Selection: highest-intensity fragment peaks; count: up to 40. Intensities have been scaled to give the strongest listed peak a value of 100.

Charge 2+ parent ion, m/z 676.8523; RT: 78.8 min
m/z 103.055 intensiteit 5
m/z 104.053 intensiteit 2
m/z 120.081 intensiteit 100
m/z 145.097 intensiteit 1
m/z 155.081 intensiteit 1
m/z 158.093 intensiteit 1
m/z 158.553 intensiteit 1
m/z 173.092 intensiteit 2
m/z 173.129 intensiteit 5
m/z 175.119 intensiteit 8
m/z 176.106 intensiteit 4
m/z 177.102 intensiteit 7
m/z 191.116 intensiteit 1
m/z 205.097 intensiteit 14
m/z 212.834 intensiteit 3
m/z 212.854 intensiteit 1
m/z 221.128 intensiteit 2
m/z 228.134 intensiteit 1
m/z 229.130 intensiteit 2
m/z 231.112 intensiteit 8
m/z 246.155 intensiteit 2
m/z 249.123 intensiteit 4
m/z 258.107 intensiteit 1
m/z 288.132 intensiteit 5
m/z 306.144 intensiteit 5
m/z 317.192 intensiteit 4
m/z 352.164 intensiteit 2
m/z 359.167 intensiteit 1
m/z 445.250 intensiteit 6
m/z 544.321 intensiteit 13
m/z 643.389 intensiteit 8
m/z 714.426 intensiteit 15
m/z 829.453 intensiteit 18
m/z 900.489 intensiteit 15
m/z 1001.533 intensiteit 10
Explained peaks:
m/z 175.119: y1
m/z 246.155: y2
m/z 317.192: y3
m/z 445.250: y4
m/z 544.321: y5
m/z 643.389: y6
m/z 714.426: y7
m/z 829.453: y8
m/z 900.489: y9
m/z 1001.533: y10
m/z 205.097: b2
m/z 352.164: b3
m/z 158.093: y1-17
m/z 229.130: y2-17
m/z 177.102: a2
m/z 145.097: int. TA-28
m/z 155.081: int. TA-18
m/z 173.092: int. TA
m/z 221.128: int. FT-28
m/z 228.134: int. VQ
m/z 231.112: int. FT-18
m/z 249.123: int. FT
m/z 258.107: int. ADA
m/z 288.132: int. GFT-18
m/z 306.144: int. GFT
m/z 120.081: Imm-F
Sequence: FGFTADAVVQAAR (secure, 99%)
Modified residues: none | Molecular formula: C61H93N17O18 | Monoisotopic mass: 1351.6884 Da | Precursor error: +1.2 ppm | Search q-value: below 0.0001 | Neutral mass: 1351.690 Da

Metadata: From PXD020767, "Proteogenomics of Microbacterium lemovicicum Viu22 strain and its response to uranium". Species sampled: Microbacterium sp. LEw-1055. Proteolysis was carried out with trypsin. Instrument used: Q Exactive HF.